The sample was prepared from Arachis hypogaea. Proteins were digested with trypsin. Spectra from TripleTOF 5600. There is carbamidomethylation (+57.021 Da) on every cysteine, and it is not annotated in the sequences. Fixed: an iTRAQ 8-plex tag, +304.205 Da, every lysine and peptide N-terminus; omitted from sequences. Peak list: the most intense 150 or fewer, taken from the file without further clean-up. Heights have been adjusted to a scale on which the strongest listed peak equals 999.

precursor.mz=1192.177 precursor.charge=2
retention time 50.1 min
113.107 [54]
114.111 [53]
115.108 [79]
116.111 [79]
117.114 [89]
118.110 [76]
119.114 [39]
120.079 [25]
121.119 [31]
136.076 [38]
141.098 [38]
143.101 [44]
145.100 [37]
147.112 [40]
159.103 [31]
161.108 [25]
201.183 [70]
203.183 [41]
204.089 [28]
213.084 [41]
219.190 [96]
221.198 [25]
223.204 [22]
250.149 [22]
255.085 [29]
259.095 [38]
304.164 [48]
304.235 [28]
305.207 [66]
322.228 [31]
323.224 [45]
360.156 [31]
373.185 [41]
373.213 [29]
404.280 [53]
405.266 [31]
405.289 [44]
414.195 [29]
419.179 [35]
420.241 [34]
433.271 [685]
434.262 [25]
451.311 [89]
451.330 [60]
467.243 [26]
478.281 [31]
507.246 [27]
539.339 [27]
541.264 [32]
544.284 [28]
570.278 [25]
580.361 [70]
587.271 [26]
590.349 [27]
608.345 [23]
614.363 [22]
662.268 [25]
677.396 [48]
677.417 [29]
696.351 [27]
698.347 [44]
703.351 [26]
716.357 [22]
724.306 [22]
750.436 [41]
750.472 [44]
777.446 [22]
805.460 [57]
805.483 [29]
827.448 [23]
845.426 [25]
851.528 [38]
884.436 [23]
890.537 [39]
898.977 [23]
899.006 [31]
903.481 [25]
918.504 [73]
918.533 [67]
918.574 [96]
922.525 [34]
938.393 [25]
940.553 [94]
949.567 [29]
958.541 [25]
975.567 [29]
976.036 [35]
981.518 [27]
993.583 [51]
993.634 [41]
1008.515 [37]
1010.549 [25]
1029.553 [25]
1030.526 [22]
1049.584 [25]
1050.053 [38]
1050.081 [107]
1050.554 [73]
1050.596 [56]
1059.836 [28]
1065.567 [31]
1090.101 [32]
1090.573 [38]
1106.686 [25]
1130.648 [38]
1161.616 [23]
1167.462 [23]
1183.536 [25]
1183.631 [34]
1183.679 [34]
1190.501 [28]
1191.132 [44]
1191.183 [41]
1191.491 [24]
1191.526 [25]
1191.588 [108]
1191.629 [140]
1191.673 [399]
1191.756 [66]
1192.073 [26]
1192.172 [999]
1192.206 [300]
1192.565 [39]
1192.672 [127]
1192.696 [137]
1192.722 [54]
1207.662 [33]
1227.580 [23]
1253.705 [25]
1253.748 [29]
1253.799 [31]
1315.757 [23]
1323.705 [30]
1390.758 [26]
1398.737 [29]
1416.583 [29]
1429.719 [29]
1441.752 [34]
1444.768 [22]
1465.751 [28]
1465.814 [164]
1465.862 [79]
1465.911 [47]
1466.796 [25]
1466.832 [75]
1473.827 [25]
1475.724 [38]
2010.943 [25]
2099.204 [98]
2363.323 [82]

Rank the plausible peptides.
QPFQLPDFIAATGIEK
Confidence: almost certain

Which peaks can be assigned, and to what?
113.11 → reporter
114.11 → reporter
115.11 → reporter
116.11 → reporter
117.11 → reporter
118.11 → reporter
119.11 → reporter
121.12 → reporter
360.16 → internal PDF
373.19 → internal PFQ
433.27 → b1
451.31 → y1
580.36 → y2
677.40 → b3
698.35 → internal PFQLPD
750.47 → y4
805.46 → b4
851.53 → y5
890.54 → a5
918.50 → y14-H2O++
918.53 → b5
975.57 → y7-H2O
976.04 → y15++
993.58 → y7
1106.69 → y8
1183.68 → precursor-NH3++
1192.17 → precursor++
1192.67 → precursor++ M+1
1253.75 → y9
1390.76 → b9
1444.77 → b10-NH3
1465.81 → y11

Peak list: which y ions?
y1, y2, y4, y5, y7, y8, y9, y11 and y15.

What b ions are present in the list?
b1, b3, b4, b5 and b9.